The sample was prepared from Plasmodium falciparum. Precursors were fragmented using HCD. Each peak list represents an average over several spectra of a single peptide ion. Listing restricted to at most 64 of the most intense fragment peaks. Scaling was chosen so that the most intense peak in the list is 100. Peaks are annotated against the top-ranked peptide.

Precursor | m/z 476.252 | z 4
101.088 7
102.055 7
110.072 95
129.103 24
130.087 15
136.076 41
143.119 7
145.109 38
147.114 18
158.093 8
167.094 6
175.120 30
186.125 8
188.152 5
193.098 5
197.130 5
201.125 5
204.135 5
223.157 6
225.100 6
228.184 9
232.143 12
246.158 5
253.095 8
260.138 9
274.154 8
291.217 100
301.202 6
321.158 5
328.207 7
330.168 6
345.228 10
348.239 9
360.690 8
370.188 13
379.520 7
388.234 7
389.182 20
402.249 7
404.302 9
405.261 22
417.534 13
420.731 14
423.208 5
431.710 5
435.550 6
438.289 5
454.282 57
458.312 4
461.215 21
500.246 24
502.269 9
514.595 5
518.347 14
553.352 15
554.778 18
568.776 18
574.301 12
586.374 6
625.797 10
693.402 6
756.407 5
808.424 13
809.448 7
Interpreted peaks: 291.217 y(1) +K[+144.1021]; 454.282 y(2) +Y; 553.352 y(3) +V; 274.154 b(1) +[+144.1021]-E; 389.182 b(2) +D; 330.168 b(4)(2+) +NR; 423.208 b(5)(2+) +W; 500.246 b(7)(2+) +PG; 568.776 b(8)(2+) +H; 379.520 b(8)(3+); 625.797 b(9)(2+) +N; 417.534 b(9)(3+); 321.158 b(4)-H2O(2+); 246.158 a(1); 102.055 Imm-E; 110.072 Imm-H; 136.076 Imm-Y; 145.109 whole tag
Suggested sequence: [+144.1021]-EDNRWPGHNVVYK[+144.1021]
Probability: 0.99
Molecular formula: C80[13C]6H128N24[15N]2O23
Calculated mass: 1900.9788 Da
Share of listed intensity explained: 52%
Bond coverage: 10 of 12
Residues the ladder does not order: N3-R4, P6-G7